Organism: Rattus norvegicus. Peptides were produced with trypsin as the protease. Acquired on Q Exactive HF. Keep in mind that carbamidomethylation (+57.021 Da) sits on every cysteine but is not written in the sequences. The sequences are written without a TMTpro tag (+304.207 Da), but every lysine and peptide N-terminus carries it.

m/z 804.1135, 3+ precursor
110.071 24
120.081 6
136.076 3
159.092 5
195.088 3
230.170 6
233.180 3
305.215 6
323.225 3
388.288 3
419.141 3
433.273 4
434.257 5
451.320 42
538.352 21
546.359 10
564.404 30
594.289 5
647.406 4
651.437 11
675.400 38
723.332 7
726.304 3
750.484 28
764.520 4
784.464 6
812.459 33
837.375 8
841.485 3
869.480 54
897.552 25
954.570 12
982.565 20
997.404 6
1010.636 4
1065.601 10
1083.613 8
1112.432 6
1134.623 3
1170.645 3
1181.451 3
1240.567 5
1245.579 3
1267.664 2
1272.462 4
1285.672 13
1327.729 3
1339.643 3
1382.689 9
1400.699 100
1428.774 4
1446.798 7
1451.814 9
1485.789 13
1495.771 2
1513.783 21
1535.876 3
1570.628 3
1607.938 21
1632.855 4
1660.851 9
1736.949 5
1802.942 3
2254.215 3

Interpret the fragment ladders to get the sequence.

Precursor neutral mass is 2409.319 Da (m/z 804.1135, charge state 3+).

Beginning at water plus a proton (19.018), read the y ions from the C-terminus:
y1 451.320: +432.302 = K(+304.21)
y2 564.404: +113.084 = L/I
y3 750.484: +186.080 = W
y4 897.552: +147.068 = F
y5 1010.636: +113.084 = L/I
y 1327.729: +317.093 = a gap of unknown composition
y 1428.774: +101.045 = T
The whole peptide (MH+) lies 981.55 above the last y ion, matching a gap of unknown composition

The b ladder begins at 1.007 (a proton) and is read from the N-terminus:
b 433.273: +432.266 = maybe Q, or A + G, after taking off the terminal +304.21; order not shown
b 546.359: +113.086 = L/I
b 675.400: +129.041 = E
b 812.459: +137.059 = H
b 869.480: +57.021 = G
b 982.565: +113.085 = L/I
b 1083.613: +101.048 = T
b 1170.645: +87.032 = S
b 1285.672: +115.027 = D
b 1400.699: +115.027 = D
b 1513.783: +113.084 = L/I
b 1660.851: +147.068 = F
Step from the last b ion to MH+ less water: 731.46 = a gap of unknown composition

What the steps support is <432.266>LEHGLTSDDLFWLK; they leave the rest open. Each L may be isoleucine.

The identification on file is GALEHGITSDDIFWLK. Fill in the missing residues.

[TMTpro]-GA weighs 432.266, for the gap of 432.266.
Total: 2409.319 Da calculated, 2409.319 Da from the precursor.

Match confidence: confident, 99%
Assignments: y1 451.32, y2 564.40, y3 750.48, y4 897.55, y5 1010.64, y8 1327.73, y9 1428.77, b2 433.27, b3 546.36, b4 675.40, b5 812.46, b6 869.48, b7 982.57, b8 1083.61, b9 1170.65, b10 1285.67, b11 1400.70, b12 1513.78, b13 1660.85, b8-18 1065.60, b10-18 1267.66, b11-18 1382.69, b12-18 1495.77, a4 647.41, a5 784.46, a6 841.49, a7 954.57, a12 1485.79, a13 1632.86, int(HG) 195.09, int(TSDD) 419.14, imm H 110.07, imm F 120.08, imm W 159.09, intact tag 305.22